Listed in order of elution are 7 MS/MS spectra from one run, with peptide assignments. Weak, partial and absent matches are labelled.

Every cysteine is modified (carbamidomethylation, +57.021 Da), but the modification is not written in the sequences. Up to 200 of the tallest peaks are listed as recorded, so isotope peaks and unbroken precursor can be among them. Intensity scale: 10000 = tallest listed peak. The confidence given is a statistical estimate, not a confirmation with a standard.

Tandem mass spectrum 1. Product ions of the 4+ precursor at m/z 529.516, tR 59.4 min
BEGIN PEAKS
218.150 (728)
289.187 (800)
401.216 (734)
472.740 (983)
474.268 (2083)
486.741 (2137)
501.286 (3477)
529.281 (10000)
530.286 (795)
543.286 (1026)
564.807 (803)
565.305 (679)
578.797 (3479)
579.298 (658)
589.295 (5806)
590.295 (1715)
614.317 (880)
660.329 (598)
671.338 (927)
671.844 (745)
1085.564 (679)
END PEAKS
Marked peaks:
- y2+, 218.150
- y3+, 289.187
- y5+, 474.268
- y6+, 589.295
- y7+, 660.329
- b8++, 486.741
- b9+, 1085.564
- b9++, 543.286
- b10++, 578.797
- b11++, 614.317
- b12++, 671.338
- b10++ iso1, 579.298
- y6+ iso1, 590.295
- b12++ iso1, 671.844
Top hit: SKEERDQVLAANNAN[+0.9840]GQAAK
Match confidence: very likely, 90%
Organism: Caenorhabditis elegans

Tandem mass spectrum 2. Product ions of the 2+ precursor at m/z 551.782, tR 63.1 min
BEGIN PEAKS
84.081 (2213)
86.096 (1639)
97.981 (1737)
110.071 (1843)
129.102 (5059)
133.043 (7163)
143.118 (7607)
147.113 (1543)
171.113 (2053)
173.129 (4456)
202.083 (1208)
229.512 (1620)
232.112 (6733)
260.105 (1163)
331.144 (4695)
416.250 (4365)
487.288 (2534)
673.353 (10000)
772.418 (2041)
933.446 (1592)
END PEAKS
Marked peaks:
- y1+, 147.113
- y4+, 416.250
- y5+, 487.288
- y7+, 673.353
- y8+, 772.418
- b2+, 171.113
- b3+, 331.144
- y1-H2O+, 129.102
- a2+, 143.118
- internal-VC-CO, 232.112
- internal-VC, 260.105
- imm. K-NH3, 84.081
- imm. C(cam), 133.043
Top hit: AVCVGEAPTAK
Match confidence: near certain, 99%
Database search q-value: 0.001
Organism: Caenorhabditis elegans
Cleavage: one end was not made by the enzyme

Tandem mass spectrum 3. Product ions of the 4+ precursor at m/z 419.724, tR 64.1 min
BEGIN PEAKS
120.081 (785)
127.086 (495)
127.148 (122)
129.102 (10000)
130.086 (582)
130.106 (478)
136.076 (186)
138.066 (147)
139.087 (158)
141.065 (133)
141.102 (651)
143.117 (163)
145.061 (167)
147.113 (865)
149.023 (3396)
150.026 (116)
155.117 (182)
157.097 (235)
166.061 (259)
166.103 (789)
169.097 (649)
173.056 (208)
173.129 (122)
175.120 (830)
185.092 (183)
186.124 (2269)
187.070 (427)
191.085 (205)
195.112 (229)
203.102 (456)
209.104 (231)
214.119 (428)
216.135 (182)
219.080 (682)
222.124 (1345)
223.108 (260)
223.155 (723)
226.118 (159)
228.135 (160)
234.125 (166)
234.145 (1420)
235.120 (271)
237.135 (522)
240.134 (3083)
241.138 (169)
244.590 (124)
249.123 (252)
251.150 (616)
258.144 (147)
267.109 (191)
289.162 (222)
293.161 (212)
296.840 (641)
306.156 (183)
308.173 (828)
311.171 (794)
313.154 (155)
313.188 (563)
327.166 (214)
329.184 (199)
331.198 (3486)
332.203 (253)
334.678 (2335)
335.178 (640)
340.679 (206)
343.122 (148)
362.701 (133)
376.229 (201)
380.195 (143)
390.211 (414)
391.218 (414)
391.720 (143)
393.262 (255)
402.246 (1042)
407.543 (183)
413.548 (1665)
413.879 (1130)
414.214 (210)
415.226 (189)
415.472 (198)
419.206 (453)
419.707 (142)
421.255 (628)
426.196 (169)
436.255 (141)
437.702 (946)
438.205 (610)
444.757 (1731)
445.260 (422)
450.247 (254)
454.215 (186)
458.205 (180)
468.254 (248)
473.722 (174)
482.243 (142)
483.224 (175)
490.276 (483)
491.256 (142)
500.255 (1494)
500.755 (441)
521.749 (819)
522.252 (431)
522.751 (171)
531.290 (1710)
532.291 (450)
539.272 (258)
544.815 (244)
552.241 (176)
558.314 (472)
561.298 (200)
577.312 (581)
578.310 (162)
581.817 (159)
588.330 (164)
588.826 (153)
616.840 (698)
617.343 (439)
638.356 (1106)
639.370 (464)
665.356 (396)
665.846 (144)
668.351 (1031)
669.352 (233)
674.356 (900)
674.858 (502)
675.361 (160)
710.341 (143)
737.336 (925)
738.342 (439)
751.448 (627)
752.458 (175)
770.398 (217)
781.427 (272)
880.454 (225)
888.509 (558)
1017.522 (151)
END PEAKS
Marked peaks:
- y1+, 147.113
- y2+, 234.145
- y3+, 331.198
- y3++, 166.103
- y4+, 468.254
- y6+, 638.356
- y7+, 751.448
- y7++, 376.229
- y7+++, 251.150
- y8+, 888.509
- y8++, 444.757
- y8+++, 296.840
- y10++, 544.815
- y11++, 588.330
- y12++, 616.840
- y13++, 674.356
- b2+, 258.144
- b3+, 329.184
- y1-H2O+, 129.102
- y1-NH3+, 130.086
- y2-H2O+, 216.135
- y3-H2O+, 313.188
- y3-H2O++, 157.097
- y4-H2O+, 450.247
- y4-NH3++, 226.118
- y13-H2O++, 665.356
- y13-NH3++, 665.846
- b2-H2O+, 240.134
- b3-H2O+, 311.171
- b4-H2O+, 426.196
- b5-H2O+, 483.224
- b9-H2O++, 454.215
- b11-H2O++, 539.272
- precursor-H2O++++, 415.226
- precursor-NH3++++, 415.472
- internal-HIG, 308.173
- internal-HIGI, 421.255
- y1-H2O+ iso1, 130.106
- b2-H2O+ iso1, 241.138
- y3+ iso1, 332.203
- y8++ iso1, 445.260
- y12++ iso1, 617.343
- y13++ iso1, 674.858
- y13++ iso2, 675.361
- y7+ iso1, 752.458
Top hit: EKAN[+0.9840]GSTVHIGIHPSK
Match confidence: very likely, 90%
Organism: Caenorhabditis elegans

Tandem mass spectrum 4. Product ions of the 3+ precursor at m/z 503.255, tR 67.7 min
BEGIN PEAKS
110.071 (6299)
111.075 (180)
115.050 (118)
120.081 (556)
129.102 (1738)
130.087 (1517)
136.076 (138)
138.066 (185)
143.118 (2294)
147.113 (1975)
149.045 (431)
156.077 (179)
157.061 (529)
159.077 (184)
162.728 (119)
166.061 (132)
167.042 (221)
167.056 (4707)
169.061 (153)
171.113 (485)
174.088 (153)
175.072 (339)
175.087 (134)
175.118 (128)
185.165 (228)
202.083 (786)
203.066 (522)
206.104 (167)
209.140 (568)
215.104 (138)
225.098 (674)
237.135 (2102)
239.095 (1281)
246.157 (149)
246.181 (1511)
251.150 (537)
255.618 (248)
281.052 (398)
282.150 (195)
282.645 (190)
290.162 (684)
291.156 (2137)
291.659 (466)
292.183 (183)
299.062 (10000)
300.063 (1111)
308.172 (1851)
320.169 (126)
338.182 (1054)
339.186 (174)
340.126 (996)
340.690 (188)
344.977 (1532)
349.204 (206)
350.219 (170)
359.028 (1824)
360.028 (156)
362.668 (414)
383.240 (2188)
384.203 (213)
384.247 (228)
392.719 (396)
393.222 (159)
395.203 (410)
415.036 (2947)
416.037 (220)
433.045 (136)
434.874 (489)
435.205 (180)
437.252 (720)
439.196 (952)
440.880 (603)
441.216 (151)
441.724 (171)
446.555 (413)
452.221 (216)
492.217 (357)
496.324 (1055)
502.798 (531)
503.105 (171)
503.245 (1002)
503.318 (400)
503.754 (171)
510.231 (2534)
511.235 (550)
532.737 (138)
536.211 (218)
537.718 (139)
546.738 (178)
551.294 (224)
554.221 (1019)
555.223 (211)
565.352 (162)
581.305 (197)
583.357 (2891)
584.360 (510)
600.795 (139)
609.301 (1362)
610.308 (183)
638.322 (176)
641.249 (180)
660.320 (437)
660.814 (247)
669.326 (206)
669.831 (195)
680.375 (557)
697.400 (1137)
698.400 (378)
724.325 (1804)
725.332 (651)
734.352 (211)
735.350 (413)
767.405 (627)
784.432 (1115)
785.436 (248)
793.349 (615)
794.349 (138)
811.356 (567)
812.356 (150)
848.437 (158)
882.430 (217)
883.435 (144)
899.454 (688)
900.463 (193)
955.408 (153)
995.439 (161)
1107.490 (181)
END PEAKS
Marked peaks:
- y1+, 147.113
- y2+, 246.181
- y3+, 383.240
- y4+, 496.324
- y5+, 583.357
- y5++, 292.183
- y6+, 697.400
- y6++, 349.204
- y7+, 784.432
- y7++, 392.719
- y8+, 899.454
- y11++, 600.795
- y12++, 669.326
- y12+++, 446.555
- b2+, 171.113
- b3+, 308.172
- b4+, 395.203
- b5+, 510.231
- b5++, 255.618
- b6+, 609.301
- b7+, 724.325
- b7++, 362.668
- b8+, 811.356
- y1-H2O+, 129.102
- y1-NH3+, 130.087
- y5-H2O+, 565.352
- y6-NH3+, 680.375
- y6-NH3++, 340.690
- y7-NH3+, 767.405
- y7-NH3++, 384.203
- y8-NH3+, 882.430
- y8-NH3++, 441.724
- y12-H2O++, 660.320
- b3-H2O+, 290.162
- b5-H2O+, 492.217
- b8-H2O+, 793.349
- a2+, 143.118
- a6+, 581.305
- internal-SN-CO, 174.088
- internal-SD-CO, 175.072
- internal-SN, 202.083
- internal-SD, 203.066
- internal-VH-CO, 209.140
- internal-DV, 215.104
- internal-HS, 225.098
- internal-VH, 237.135
- internal-LH, 251.150
- internal-SLH-H2O, 320.169
- internal-SLH, 338.182
- internal-HSD, 340.126
- internal-LHV, 350.219
- internal-SLHV, 437.252
- internal-VHSD, 439.196
- imm. H, 110.071
- imm. H iso1, 111.075
- internal-SLH iso1, 339.186
- y3+ iso1, 384.247
- y7++ iso1, 393.222
- b5+ iso1, 511.235
- y5+ iso1, 584.360
- b6+ iso1, 610.308
- y12++ iso1, 669.831
- y6+ iso1, 698.400
- b7+ iso1, 725.332
- y7+ iso1, 785.436
- b8-H2O+ iso1, 794.349
- b8+ iso1, 812.356
- y8-NH3+ iso1, 883.435
- y8+ iso1, 900.463
Top hit: AVHSDVDSNSLHVK
Match confidence: near certain, 99%
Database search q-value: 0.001
Organism: Caenorhabditis elegans
Cleavage: one end was not made by the enzyme

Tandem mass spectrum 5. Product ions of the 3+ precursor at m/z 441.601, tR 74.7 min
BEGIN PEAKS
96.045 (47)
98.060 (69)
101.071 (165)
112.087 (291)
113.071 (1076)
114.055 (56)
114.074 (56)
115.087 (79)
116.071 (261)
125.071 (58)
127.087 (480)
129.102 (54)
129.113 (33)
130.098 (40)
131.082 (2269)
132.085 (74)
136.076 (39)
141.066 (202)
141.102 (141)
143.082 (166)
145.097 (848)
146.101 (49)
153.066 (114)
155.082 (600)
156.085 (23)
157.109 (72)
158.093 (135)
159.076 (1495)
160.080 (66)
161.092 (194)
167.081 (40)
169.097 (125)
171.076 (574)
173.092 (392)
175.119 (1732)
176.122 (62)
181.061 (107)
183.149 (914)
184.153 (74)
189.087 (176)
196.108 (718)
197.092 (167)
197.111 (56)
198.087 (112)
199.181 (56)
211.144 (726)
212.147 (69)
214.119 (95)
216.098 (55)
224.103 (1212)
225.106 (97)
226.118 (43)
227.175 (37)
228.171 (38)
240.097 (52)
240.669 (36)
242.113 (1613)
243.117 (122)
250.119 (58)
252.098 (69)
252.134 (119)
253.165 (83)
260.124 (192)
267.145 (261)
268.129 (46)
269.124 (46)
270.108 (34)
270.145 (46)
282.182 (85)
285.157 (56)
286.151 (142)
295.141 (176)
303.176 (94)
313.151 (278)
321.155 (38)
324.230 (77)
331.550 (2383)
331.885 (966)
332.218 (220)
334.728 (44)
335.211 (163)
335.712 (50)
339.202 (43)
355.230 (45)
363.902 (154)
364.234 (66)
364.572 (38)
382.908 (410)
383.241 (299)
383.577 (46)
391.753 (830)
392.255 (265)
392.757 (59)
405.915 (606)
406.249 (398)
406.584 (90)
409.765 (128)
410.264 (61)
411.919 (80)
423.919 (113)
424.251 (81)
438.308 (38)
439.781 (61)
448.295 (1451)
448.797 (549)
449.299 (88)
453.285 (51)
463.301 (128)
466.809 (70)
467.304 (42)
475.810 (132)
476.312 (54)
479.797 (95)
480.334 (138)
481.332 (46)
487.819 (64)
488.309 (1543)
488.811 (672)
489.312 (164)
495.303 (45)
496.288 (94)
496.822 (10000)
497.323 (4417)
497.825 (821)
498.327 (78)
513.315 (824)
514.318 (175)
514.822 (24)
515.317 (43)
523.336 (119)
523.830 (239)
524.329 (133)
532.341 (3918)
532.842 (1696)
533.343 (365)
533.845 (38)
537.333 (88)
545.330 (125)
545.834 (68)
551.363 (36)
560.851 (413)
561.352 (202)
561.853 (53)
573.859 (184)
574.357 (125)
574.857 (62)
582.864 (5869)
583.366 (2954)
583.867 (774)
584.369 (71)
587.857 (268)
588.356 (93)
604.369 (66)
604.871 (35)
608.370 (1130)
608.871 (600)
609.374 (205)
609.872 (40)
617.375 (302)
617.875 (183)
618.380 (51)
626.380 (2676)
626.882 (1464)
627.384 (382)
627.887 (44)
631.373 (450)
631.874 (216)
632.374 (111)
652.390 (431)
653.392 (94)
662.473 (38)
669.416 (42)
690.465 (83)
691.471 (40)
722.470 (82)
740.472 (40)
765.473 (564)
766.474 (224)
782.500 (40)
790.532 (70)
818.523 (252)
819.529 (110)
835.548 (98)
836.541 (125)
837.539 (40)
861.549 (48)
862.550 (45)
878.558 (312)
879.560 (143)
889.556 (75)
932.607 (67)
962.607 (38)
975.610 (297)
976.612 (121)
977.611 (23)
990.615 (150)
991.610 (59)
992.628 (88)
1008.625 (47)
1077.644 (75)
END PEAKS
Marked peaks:
- y1+, 175.119
- y2+, 303.176
- y4+, 513.315
- y5+, 669.416
- y5++, 335.211
- y6+, 782.500
- y6++, 391.753
- y7++, 448.295
- y8+, 992.628
- y8++, 496.822
- y9++, 532.341
- y9+++, 355.230
- y10++, 582.864
- y11++, 626.380
- b2+, 159.076
- b3+, 260.124
- y1-H2O+, 157.109
- y1-NH3+, 158.093
- y2-NH3+, 286.151
- y4-H2O+, 495.303
- y4-NH3+, 496.288
- y5-NH3+, 652.390
- y6-NH3+, 765.473
- y7-NH3+, 878.558
- y7-NH3++, 439.781
- y8-NH3+, 975.610
- y8-NH3++, 488.309
- y9-NH3++, 523.830
- y10-H2O++, 573.859
- y11-H2O++, 617.375
- b2-H2O+, 141.066
- b3-H2O+, 242.113
- b4-H2O+, 313.151
- a2+, 131.082
- internal-AP-CO, 141.102
- internal-TA-CO, 145.097
- internal-TA-H2O, 155.082
- internal-ST-CO, 161.092
- internal-AP, 169.097
- internal-ST-H2O, 171.076
- internal-TA, 173.092
- internal-PL-CO, 183.149
- internal-ST, 189.087
- internal-LI-CO, 199.181
- internal-PL, 211.144
- internal-LI, 227.175
- internal-TAP-H2O, 252.134
- internal-TAP, 270.145
- internal-APL, 282.182
- internal-PLI, 324.230
- internal-PIQ, 339.202
- internal-PLIRPI, 690.465
- imm. Q, 101.071
- imm. R-NH3, 112.087
- imm. R, 129.113
- a2+ iso1, 132.085
- internal-TA-CO iso1, 146.101
- internal-TA-H2O iso1, 156.085
- b2+ iso1, 160.080
- y1+ iso1, 176.122
- internal-PL-CO iso1, 184.153
- internal-PL iso1, 212.147
- b3-H2O+ iso1, 243.117
- y5++ iso1, 335.712
- y6++ iso1, 392.255
- y6++ iso2, 392.757
- y7++ iso1, 448.797
- y7++ iso2, 449.299
- y8-NH3++ iso1, 488.811
- y8-NH3++ iso2, 489.312
- y8++ iso1, 497.323
- y8++ iso2, 497.825
- y8++ iso3, 498.327
- y4+ iso1, 514.318
- y4+ iso2, 515.317
- y9-NH3++ iso1, 524.329
- y9++ iso1, 532.842
- y9++ iso2, 533.343
- y9++ iso3, 533.845
- y10-H2O++ iso1, 574.357
- y10-H2O++ iso2, 574.857
- y10++ iso1, 583.366
- y10++ iso2, 583.867
- y10++ iso3, 584.369
- y11-H2O++ iso1, 617.875
- y11-H2O++ iso2, 618.380
- y11++ iso1, 626.882
- y11++ iso2, 627.384
- y11++ iso3, 627.887
- y5-NH3+ iso1, 653.392
- internal-PLIRPI iso1, 691.471
- y6-NH3+ iso1, 766.474
- y7-NH3+ iso1, 879.560
- y8-NH3+ iso1, 976.612
- y8-NH3+ iso2, 977.611
Top hit: ASTAPLIRPIQR
Match confidence: near certain, 99%
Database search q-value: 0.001
Organism: Caenorhabditis elegans
Cleavage: one end was not made by the enzyme

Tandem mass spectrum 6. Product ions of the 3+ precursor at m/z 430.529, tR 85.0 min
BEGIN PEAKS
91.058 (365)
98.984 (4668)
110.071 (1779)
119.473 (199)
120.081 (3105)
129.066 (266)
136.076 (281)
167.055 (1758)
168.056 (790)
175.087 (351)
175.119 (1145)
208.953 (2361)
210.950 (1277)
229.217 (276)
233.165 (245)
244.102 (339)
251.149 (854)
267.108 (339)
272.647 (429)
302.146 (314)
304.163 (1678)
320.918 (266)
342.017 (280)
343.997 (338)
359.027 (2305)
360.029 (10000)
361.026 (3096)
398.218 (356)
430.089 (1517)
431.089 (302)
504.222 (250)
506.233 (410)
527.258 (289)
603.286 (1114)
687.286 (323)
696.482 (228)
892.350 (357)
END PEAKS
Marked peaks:
- y1+, 175.119
- y2+, 304.163
- y3+, 506.233
- y4+, 603.286
- y4++, 302.146
- y6+, 892.350
- b3+, 398.218
- b4+, 527.258
- b5+, 687.286
- a2+, 233.165
- imm. H, 110.071
- imm. F, 120.081
Top hit: FLHECPW[+15.9949]ER
Match confidence: likely, 75%

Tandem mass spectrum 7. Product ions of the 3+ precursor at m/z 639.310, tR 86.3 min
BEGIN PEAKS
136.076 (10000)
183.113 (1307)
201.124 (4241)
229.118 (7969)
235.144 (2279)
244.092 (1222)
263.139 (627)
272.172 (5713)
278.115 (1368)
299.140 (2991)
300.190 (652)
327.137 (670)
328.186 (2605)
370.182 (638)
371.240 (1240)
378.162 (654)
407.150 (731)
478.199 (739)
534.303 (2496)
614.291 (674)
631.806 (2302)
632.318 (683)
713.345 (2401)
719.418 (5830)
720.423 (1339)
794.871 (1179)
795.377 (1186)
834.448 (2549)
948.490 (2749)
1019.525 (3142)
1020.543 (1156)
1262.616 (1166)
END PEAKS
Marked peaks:
- y2+, 272.172
- y3+, 371.240
- y4+, 534.303
- y6+, 719.418
- y7+, 834.448
- y8+, 948.490
- y9+, 1019.525
- y11+, 1262.616
- y11++, 631.806
- y12++, 713.345
- y13++, 794.871
- b2+, 229.118
- b3+, 328.186
- a2+, 201.124
- a3+, 300.190
- internal-VY-CO, 235.144
- internal-NE, 244.092
- internal-VY, 263.139
- internal-YN, 278.115
- imm. Y, 136.076
- y6+ iso1, 720.423
- y13++ iso1, 795.377
Top hit: IDVYYNEANN[+0.9840]GKYVPR
Match confidence: near certain, 99%
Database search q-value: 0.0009

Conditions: The analysed material came from Caenorhabditis elegans. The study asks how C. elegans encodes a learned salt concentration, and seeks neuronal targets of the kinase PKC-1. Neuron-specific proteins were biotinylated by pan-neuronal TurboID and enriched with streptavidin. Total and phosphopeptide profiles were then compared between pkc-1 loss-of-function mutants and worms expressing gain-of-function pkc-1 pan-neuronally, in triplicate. Young adult worms sonicated in PTS buffer; biotinylated proteins enriched on streptavidin agarose; reduced, alkylated, trypsin digested, detergent removed, C18 desalted. The peptides come from proteins digested with trypsin. Fragment spectra were generated by HCD and measured on Q Exactive HF.